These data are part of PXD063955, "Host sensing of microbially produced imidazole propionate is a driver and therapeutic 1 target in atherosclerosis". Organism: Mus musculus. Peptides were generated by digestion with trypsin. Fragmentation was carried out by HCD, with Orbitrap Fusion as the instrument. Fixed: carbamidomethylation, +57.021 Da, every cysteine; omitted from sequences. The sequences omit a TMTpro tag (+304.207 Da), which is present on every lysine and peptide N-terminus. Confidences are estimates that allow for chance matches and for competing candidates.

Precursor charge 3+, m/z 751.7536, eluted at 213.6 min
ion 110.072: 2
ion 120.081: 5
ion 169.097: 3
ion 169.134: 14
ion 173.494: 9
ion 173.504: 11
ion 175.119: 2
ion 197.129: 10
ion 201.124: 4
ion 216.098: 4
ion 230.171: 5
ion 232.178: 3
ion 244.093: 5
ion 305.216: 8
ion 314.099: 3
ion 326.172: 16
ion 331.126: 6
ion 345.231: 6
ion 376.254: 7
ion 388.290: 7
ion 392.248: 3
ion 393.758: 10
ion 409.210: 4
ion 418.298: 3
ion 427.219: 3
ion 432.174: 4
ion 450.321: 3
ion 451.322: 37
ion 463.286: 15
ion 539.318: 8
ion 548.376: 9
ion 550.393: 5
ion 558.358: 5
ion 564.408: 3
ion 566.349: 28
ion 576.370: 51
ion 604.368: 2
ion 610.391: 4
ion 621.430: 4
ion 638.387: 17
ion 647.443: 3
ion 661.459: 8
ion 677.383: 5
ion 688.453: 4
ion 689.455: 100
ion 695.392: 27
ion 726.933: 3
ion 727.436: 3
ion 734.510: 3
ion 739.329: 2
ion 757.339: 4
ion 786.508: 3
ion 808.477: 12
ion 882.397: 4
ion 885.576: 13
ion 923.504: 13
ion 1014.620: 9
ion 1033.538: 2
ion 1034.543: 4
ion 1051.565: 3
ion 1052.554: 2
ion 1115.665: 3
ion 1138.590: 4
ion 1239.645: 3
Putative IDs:
* ASLLPVETSQDLEDK, probability 99%
PTMs: only the fixed ones | Molecular formula: C86[13C]14H167N19[15N]4O34 | Theoretical neutral mass: 2252.2397 Da | Precursor mass error: -0.3 ppm | Taxon: Mus musculus | Observed mass: 2252.239 Da
Peak annotations: 451.32 [y1 +K]; 566.35 [y2 +D]; 695.39 [y3 +E]; 808.48 [y4 +L]; 923.50 [y5 +D]; 1051.57 [y6 +Q]; 1138.59 [y7 +S]; 1239.65 [y8 +T]; 376.25 [b1 +A]; 463.29 [b2 +S]; 576.37 [b3 +L]; 689.46 [b4 +L]; 786.51 [b5 +P]; 885.58 [b6 +V]; 1014.62 [b7 +E]; 1115.67 [b8 +T]; 677.38 [y3-18]; 1034.54 [y6-17]; 558.36 [b3-18]; 548.38 [a3]; 661.46 [a4]; 169.13 [int PV-28]; 197.13 [int PV]; 201.12 [int SL]; 216.10 [int SQ]; 244.09 [int QD]; 326.17 [int PVE]; 331.13 [int SQD]; 427.22 [int PVET]; 432.17 [int TSQD]; 305.22 [tag ion]